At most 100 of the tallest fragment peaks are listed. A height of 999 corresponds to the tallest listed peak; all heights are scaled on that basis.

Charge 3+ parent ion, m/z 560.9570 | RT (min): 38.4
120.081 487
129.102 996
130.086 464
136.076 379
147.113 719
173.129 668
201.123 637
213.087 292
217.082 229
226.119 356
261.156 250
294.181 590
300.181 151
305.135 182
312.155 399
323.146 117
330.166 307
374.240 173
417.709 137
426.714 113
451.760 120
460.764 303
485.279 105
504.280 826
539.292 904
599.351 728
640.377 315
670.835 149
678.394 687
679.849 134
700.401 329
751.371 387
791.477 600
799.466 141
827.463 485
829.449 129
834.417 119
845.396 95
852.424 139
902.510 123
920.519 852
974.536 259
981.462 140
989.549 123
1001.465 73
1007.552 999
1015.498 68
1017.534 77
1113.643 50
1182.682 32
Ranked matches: {"GPRLDPDTETPQLNK": "99%"}
Formula: C71H117N21O26; Mass error: +0.8 ppm; Matched intensity: 35%; Bond coverage: 8 of 14; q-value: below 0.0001; Protein match: G2 and S phase-expressed protein 1 (Gtse1, Q8R080); Protein positions: 411-425; Protein's organism: Mus musculus; Order not shown by the fragments: G1-D5, P6-D7, P11-Q12
Ions assigned:
147.11	y1
261.16	y2
374.24	y3
599.35	y5
300.18	y5^2
700.40	y6
829.45	y7
539.29	b5
751.37	b7
852.42	b8
426.71	b8^2
981.46	b9
129.10	y1-H2O
130.09	y1-NH3
485.28	y4-NH3
834.42	b8-H2O
417.71	b8-H2O^2
Further peaks fit a co-eluting peptide: LSEIVREFK (2+), giving b2 201.12, y2 294.18, b3 330.17, y5 678.39, y6 791.48, b7 827.46, y7 920.52, b8 974.54, y8 1007.55

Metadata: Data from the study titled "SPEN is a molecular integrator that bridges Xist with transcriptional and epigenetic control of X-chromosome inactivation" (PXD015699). The analysed material came from Mus musculus. Recorded for this sample: material: nuclear extract; extract: GFP-trap immunoprecipitate. The sample was digested using trypsin. The mass spectrometer used was Q Exactive HF-X, with HCD as the fragmentation method.